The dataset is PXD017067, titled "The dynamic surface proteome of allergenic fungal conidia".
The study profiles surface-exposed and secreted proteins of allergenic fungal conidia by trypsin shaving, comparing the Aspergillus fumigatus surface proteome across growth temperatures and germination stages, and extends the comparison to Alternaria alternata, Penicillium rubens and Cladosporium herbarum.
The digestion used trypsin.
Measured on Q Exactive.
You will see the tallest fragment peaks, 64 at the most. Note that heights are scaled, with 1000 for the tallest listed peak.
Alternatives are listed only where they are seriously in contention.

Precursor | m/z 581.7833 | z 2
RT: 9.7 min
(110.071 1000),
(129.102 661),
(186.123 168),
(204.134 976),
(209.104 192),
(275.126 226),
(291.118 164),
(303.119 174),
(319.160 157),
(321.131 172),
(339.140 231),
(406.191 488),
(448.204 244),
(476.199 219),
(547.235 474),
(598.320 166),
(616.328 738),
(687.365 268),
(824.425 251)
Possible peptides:
1) NSHHAPLSDGK (0.99)
Formula: C48H75N17O17 | Error: -0.5 ppm | Intensity explained: 95% | Bond coverage: 6 of 10 | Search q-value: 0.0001 | Precursor neutral mass: 1161.552 Da
Fragment ions: 110.071 (immonium H), 204.134 (y2), 616.328 (y6), 129.102 (y1-H2O), 406.191 (y4), 547.235 (b5), 687.365 (y7), 824.425 (y8), 448.204 (a4), 339.140 (b3), 275.126 (int. HH), 476.199 (b4), 209.104 (int. HA), 321.131 (b3-H2O), 186.123 (y2-H2O), 598.320 (y6-H2O), 319.160 (y3)